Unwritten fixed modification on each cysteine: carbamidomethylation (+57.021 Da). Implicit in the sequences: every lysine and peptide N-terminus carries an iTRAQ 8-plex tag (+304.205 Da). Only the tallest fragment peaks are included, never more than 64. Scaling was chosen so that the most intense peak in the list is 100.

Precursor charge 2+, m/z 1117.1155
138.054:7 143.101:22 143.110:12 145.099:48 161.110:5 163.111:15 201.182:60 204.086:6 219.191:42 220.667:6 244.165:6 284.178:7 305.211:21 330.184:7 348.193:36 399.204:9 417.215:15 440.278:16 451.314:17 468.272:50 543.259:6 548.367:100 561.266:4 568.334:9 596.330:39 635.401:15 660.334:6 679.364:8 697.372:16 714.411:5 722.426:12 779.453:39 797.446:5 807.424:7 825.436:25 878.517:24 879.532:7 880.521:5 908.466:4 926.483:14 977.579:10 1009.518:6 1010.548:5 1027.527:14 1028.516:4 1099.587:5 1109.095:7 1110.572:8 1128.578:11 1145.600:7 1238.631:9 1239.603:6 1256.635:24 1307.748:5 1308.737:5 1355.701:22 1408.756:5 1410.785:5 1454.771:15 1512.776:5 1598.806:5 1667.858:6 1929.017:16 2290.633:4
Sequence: YQTQTTTQVVGSSPK
Conf.: almost certain, 99%
Calculated mass: 2232.2211 Da
Error: -2.1 ppm
Intensity explained: 58%
Bonds covered: 14 of 14
Protein: Uncharacterized protein (C7M84_007466, A0A3R7QPP9)
Precursor neutral mass: 2232.216 Da
Order not fixed by the main ion series: none
Matched peaks: 548.367 is y2 | 468.272 is b1 | 779.453 is y5 | 596.330 is b2 | 825.436 is b4 | 1256.635 is b8 | 878.517 is y6 | 1355.701 is b9 | 305.211 is cleaved tag | 451.314 is y1 | 697.372 is b3 | 440.278 is a1 | 635.401 is y3 | 1454.771 is b10 | 1027.527 is b6 | 926.483 is b5 | 722.426 is y4 | 1128.578 is b7 | 977.579 is y7 | 1238.631 is b8-18 | 568.334 is a2 | 1110.572 is b7-18 | 679.364 is b3-18 | 807.424 is b4-18 | 1239.603 is b8-17 | 1667.858 is b13-18 | 1009.518 is b6-18 | 797.446 is a4 | 1598.806 is b12 | 1307.748 is y10 | 908.466 is b5-18

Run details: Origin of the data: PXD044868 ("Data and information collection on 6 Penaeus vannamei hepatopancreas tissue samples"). The sample comes from Penaeus vannamei. Conditions of this sample: material: hepatopancreas; treatment: white spot syndrome virus infection; time: 12 h post infection. The digest was prepared with trypsin. Data were collected on Q Exactive HF.